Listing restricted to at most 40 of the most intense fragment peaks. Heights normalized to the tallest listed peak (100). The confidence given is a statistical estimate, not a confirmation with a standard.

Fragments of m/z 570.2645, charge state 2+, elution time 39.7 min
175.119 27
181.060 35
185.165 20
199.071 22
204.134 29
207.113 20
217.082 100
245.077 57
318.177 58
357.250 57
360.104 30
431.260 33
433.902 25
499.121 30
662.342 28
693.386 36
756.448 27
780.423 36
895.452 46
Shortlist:
#1 DEDSYVINGK (0.99)
Modified residues: none
Molecular formula: C48H74N12O20
Calculated mass: 1138.5142 Da
Mass error: +0.2 ppm
Measured neutral mass: 1138.514 Da
Residues the ladder does not order: D1-E2, Y5-V6, G9-K10
Ion assignments: y2 (204.134); y3 (318.177); y4 (431.260); y6 (693.386); y7 (780.423); y8 (895.452); b2 (245.077); b3 (360.104); a2 (217.082)

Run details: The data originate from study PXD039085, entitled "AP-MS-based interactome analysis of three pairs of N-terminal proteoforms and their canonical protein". Organism of origin: Homo sapiens. Sample details: strain: HEK293T; material: cells (anti-FLAG pull-down from lysate); treatment: bait PAIP1-FLAG canonical (full-length). Digestion: trypsin. MS2 spectra: HCD, acquired on Q Exactive HF.